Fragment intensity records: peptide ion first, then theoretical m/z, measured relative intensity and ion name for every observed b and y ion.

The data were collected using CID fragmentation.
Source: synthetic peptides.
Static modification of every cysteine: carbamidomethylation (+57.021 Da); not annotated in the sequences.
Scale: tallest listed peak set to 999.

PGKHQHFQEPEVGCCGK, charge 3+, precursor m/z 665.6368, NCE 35
204.134	8	y2
283.176	102	b3
340.646	7	y6^2+
343.180	47	b6^2+
364.165	37	y3
405.168	33	y7^2+
416.714	118	b7^2+
420.235	17	b4
453.694	397	y8^2+
480.744	262	b8^2+
518.215	14	y9^2+
524.196	47	y4
545.265	999	b9^2+
548.294	61	b5
581.217	274	y5
582.245	91	y10^2+
593.791	101	b10^2+
658.313	141	b11^2+
680.285	221	y6
685.353	134	b6
707.847	211	b12^2+
724.308	175	y12^2+
736.357	34	b13^2+
788.338	70	y13^2+
809.328	93	y7
816.373	40	b14^2+
832.421	88	b7
856.867	513	y14^2+
896.388	55	b15^2+
906.381	897	y8
920.914	38	y15^2+
924.899	55	b16^2+
949.425	76	y16^2+
960.480	44	b8
1035.423	164	y9
1089.522	187	b9
1163.482	65	y10
1186.575	1	b10
1310.550	28	y11
1315.618	1	b11
1414.686	2	b12
1447.609	17	y12
1575.668	2	y13

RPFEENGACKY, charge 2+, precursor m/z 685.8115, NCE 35
254.161	99	b2
310.176	144	y2
387.182	1	b6^2+
401.230	33	b3
415.693	33	b7^2+
451.212	74	b8^2+
470.207	136	y3
485.700	13	y8^2+
530.272	129	b4
531.227	70	b9^2+
541.244	36	y4
595.275	222	b10^2+
598.265	56	y5
607.761	10	y10^2+
659.315	214	b5
712.308	123	y6
773.358	132	b6
830.379	140	b7
841.351	61	y7
901.416	911	b8
970.393	168	y8
1061.447	999	b9
1117.462	66	y9
1189.542	65	b10
1214.515	60	y10

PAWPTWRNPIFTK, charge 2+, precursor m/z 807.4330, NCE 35
248.160	75	y2
355.176	219	b3
360.208	13	y6^2+
395.229	291	y3
438.259	5	y7^2+
448.232	14	b7^2+
452.229	33	b4
505.254	68	b8^2+
508.313	31	y4
531.298	26	y8^2+
553.780	187	b9^2+
581.822	23	y9^2+
605.366	187	y5
610.322	147	b10^2+
630.348	534	y10^2+
683.856	176	b11^2+
719.409	112	y6
723.388	999	y11^2+
734.380	189	b12^2+
739.356	48	b6
758.907	204	y12^2+
875.510	117	y7
895.457	161	b7
1009.500	305	b8
1061.589	139	y8
1106.553	32	b9
1162.637	101	y9
1219.637	523	b10
1259.690	968	y10
1366.705	366	b11
1445.769	31	y11
1467.753	81	b12
1516.806	13	y12

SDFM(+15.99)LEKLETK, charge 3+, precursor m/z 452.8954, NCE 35
147.113	2	y1
189.105	1	y3^2+
203.066	140	b2
245.647	4	y4^2+
248.160	83	y2
309.695	25	y5^2+
350.135	12	b3
374.216	14	y6^2+
377.203	14	y3
430.758	35	y7^2+
434.199	9	b7^2+
490.287	27	y4
497.170	10	b4
504.276	85	y8^2+
555.263	34	b9^2+
577.810	999	y9^2+
605.787	5	b10^2+
610.254	6	b5
618.382	9	y5
635.323	99	y10^2+
739.297	16	b6
747.425	2	y6
860.509	5	y7
867.392	8	b7
980.476	5	b8
1109.518	1	b9

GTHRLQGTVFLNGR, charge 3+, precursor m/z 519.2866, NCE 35
159.076	6	b2
173.595	9	y3^2+
175.119	28	y1
226.622	18	b4^2+
230.137	8	y4^2+
232.140	31	y2
283.164	20	b5^2+
296.135	28	b3
303.672	96	y5^2+
346.183	232	y3
347.193	225	b6^2+
353.206	40	y6^2+
375.704	49	b7^2+
403.730	41	y7^2+
426.228	343	b8^2+
432.240	18	y8^2+
452.236	109	b4
459.267	399	y4
475.762	514	b9^2+
496.270	59	y9^2+
549.296	289	b10^2+
552.812	25	y10^2+
565.320	46	b5
606.336	999	y5
630.862	224	y11^2+
662.860	43	b12^2+
691.370	58	b13^2+
693.379	60	b6
699.392	267	y12^2+
705.404	249	y6
749.916	12	y13^2+
750.401	31	b7
806.452	27	y7
851.448	45	b8
863.473	138	y8
950.517	77	b9
991.532	4	y9
1097.585	9	b10
1104.616	2	y10

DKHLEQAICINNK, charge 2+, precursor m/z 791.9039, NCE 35
244.129	40	b2
261.156	40	y2
375.199	195	y3
376.190	53	b6^2+
381.188	62	b3
381.202	62	y6^2+
468.251	89	b8^2+
488.283	174	y4
494.272	136	b4
545.271	164	y9^2+
548.266	151	b9^2+
623.315	236	b5
648.313	491	y5
670.343	748	y11^2+
718.851	453	b12^2+
734.390	758	y12^2+
751.373	200	b6
761.397	999	y6
822.410	530	b7
832.435	201	y7
935.495	274	b8
960.493	152	y8
1089.536	340	y9
1095.525	86	b9
1202.620	189	y10
1208.609	182	b10
1322.652	58	b11
1339.679	81	y11
1436.695	32	b12

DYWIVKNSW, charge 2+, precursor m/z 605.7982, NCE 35
205.097	192	y1
279.098	224	b2
292.129	101	y2
317.171	2	y5^2+
403.216	3	b6^2+
406.172	81	y3
460.237	10	b7^2+
465.177	787	b3
466.753	429	y7^2+
503.753	72	b8^2+
534.267	643	y4
548.285	54	y8^2+
578.261	786	b4
633.336	999	y5
677.329	532	b5
746.420	839	y6
805.424	62	b6
919.467	147	b7
932.499	519	y7
1006.499	656	b8
1095.562	2	y8

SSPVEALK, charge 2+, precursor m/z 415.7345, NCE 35
147.113	32	y1
175.071	108	b2
260.197	3	y2
272.124	1	b3
280.176	1	y5^2+
328.703	999	y6^2+
331.234	3	y3
371.193	3	b4
372.219	8	y7^2+
460.277	5	y4
500.235	2	b5
559.345	8	y5
571.272	1	b6
656.398	333	y6
684.356	7	b7
743.430	1	y7

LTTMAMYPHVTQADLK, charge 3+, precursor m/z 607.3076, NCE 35
188.116	2	y3^2+
215.139	59	b2
260.197	69	y2
287.663	6	y5^2+
316.187	18	b3
338.187	2	y6^2+
375.224	8	y3
446.261	9	y4
447.227	21	b4
456.251	47	y8^2+
518.264	94	b5
573.278	44	b10^2+
574.320	29	y5
586.309	259	y10^2+
649.305	62	b6
651.829	257	y11^2+
675.367	16	y6
687.348	329	y12^2+
687.831	329	b12^2+
723.349	27	b13^2+
752.868	284	y13^2+
774.436	30	y7
780.863	75	b14^2+
803.392	999	y14^2+
812.368	12	b7
837.405	48	b15^2+
853.916	35	y15^2+
909.421	4	b8
911.495	4	y8
1008.547	13	y9
1046.480	9	b9
1171.611	1	y10
1373.688	3	y12
1445.692	1	b13

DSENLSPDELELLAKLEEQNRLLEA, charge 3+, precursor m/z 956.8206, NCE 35
301.187	1	y5^2+
332.182	8	y3
445.266	6	y4
446.152	42	b4
486.759	3	y8^2+
607.822	1	y10^2+
646.268	82	b6
671.870	10	y11^2+
707.388	16	y12^2+
715.410	10	y6
820.473	11	y14^2+
827.912	4	b15^2+
843.468	34	y7
858.348	3	b8
884.454	18	b16^2+
884.994	18	y15^2+
941.536	8	y16^2+
948.975	1	b17^2+
972.511	22	y8
987.390	3	b9
1006.057	22	y17^2+
1063.571	19	y18^2+
1134.547	6	b20^2+
1155.613	999	y20^2+
1212.155	238	y21^2+
1214.638	39	y10
1229.517	4	b11
1269.140	445	b22^2+
1269.177	445	y22^2+
1325.682	73	b23^2+
1333.698	43	y23^2+
1342.601	9	b12
1342.733	9	y11
1390.203	1	b24^2+
1413.770	5	y12
1455.685	3	b13
1526.722	5	b14
1526.854	5	y13
1639.938	2	y14
1654.817	1	b15
1767.901	1	b16
1768.980	1	y15
1882.064	1	y16

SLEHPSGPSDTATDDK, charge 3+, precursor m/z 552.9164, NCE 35
189.087	2	y3^2+
201.123	203	b2
234.116	2	b4^2+
262.140	357	y2
275.129	9	y5^2+
325.653	78	y6^2+
330.166	30	b3
354.669	14	b7^2+
377.167	111	y3
383.167	37	y7^2+
403.196	144	b8^2+
426.683	7	y8^2+
446.712	227	b9^2+
467.225	214	b4
475.209	135	y9^2+
478.214	679	y4
503.720	34	y10^2+
504.225	428	b10^2+
547.236	645	y11^2+
549.251	20	y5
554.749	5	b11^2+
590.267	422	b12^2+
595.762	230	y12^2+
640.791	87	b13^2+
650.299	302	y6
651.310	131	b6
664.292	138	y13^2+
698.305	229	b14^2+
708.331	232	b7
728.813	999	y14^2+
755.818	125	b15^2+
765.326	244	y7
785.355	42	y15^2+
805.384	11	b8
852.358	113	y8
892.416	103	b9
949.411	4	y9
1006.432	4	y10
1007.443	101	b10
1093.464	1	y11
1108.491	14	b11
1179.528	2	b12
1190.517	32	y12

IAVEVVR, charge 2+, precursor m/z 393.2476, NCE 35
175.119	19	y1
185.128	361	b2
251.653	2	y4^2+
274.187	41	y2
284.197	82	b3
301.187	208	y5^2+
336.706	8	y6^2+
373.256	101	y3
413.239	35	b4
502.298	311	y4
512.308	26	b5
601.367	999	y5
611.376	22	b6
672.404	151	y6

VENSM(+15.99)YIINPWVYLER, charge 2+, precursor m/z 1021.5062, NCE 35
304.162	10	y2
343.161	5	b3
417.246	66	y3
430.193	6	b4
577.229	30	b5
580.309	461	y4
595.322	8	y9^2+
679.377	109	y5
733.396	4	y11^2+
740.292	59	b6
806.913	6	y12^2+
850.429	42	y13^2+
853.376	118	b7
865.457	36	y6
962.509	952	y7
966.460	218	b8
1076.552	999	y8
1080.503	232	b9
1177.556	13	b10
1189.636	552	y9
1302.720	239	y10
1363.635	43	b11
1462.703	172	b12
1465.784	138	y11
1612.819	17	y12
1625.767	37	b13
1699.851	15	y13
1738.851	16	b14
1813.894	2	y14
1867.894	15	b15